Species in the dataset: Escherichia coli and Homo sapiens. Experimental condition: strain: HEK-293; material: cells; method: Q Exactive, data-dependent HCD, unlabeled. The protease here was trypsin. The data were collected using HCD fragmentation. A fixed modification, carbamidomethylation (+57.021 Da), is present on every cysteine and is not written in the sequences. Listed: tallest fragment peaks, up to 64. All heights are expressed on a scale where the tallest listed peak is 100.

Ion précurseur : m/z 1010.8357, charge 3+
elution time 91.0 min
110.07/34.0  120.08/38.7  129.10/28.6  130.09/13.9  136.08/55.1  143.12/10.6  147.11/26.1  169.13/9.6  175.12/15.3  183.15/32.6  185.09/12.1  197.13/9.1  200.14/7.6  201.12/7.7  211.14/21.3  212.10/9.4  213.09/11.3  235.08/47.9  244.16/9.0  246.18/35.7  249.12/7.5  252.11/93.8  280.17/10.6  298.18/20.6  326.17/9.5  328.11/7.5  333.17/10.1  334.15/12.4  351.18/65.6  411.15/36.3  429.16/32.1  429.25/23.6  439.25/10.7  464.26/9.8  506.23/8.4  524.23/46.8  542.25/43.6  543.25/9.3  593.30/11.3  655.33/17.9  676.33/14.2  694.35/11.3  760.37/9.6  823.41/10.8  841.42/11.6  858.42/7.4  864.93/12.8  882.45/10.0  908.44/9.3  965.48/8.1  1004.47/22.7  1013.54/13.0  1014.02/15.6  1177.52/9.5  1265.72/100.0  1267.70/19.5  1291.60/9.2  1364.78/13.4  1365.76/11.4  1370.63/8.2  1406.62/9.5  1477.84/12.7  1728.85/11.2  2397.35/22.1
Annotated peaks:
  147.11 y1 +K
  246.18 y2 +V
  1291.60 y10
  1406.62 y11 +D
  760.37 y12^2+ +I
  965.48 y16^2+
  1014.02 y17^2+ +P
  252.11 b2 +NH
  351.18 b3 +V
  464.26 b4 +L
  593.30 b5 +E
  694.35 b6 +T
  841.42 b7 +F
  1004.47 b8 +Y
  129.10 y1-H2O
  130.09 y1-NH3
  235.08 b2-NH3
  333.17 b3-H2O
  334.15 b3-NH3
  676.33 b6-H2O
  823.41 b7-H2O
  183.15 PI-CO internal
  185.09 SP internal
  201.12 IS internal
  211.14 PI internal
  249.12 TF internal
  280.17 PIS-H2O internal
  298.18 PIS internal
  439.25 PIID internal
  110.07 immonium H
  120.08 immonium F
  136.08 immonium Y
Best candidate: NHVLETFYPISPIIDLHECN(+0.98)IYDVK
Confidence: toss-up, 55%
Alternatives: none close
Precursor neutral mass: 3029.485 Da